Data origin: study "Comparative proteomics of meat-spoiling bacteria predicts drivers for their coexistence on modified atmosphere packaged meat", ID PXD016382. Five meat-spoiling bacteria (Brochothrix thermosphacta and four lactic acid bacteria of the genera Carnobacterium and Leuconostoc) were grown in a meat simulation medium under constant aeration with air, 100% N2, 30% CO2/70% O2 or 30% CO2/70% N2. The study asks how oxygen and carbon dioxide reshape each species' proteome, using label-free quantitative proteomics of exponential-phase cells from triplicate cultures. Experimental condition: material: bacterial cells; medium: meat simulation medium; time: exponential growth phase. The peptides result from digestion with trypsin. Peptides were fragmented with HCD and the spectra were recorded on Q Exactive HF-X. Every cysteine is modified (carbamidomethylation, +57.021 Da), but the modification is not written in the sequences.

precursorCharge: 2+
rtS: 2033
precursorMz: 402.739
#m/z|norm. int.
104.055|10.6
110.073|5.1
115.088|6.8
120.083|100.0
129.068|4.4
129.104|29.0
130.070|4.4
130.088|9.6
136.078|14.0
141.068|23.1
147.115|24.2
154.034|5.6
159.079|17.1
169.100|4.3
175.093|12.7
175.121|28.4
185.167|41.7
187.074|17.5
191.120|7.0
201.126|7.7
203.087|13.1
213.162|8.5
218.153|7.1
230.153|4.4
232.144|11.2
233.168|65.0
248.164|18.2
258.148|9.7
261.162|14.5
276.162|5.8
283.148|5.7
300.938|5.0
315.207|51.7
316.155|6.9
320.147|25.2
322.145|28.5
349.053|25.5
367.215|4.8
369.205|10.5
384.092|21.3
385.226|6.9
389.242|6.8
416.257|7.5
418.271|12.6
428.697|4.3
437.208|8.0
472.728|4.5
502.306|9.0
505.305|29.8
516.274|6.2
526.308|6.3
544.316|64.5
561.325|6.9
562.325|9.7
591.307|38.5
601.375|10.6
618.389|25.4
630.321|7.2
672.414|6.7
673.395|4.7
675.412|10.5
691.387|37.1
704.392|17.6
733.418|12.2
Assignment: IFGATPAK
Posterior probability: 0.99
Modifications: none; Molecular formula: C38H61N9O10; Intensity explained: 40%; Cleavages seen: 6 of 7; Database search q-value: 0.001; Protein: L-serine deaminase (sdaAB, A0AAW9K6S1); Organism: Carnobacterium maltaromaticum; Neutral mass: 803.463 Da
Fragment assignments: {"120.083": "imm. F", "129.104": "y1-18", "130.088": "y1-17", "147.115": "y1", "201.126": "y2-17", "218.153": "y2", "233.168": "a2", "261.162": "b2", "315.207": "y3", "416.257": "y4", "526.308": "y6-18", "544.316": "y6", "691.387": "y7"}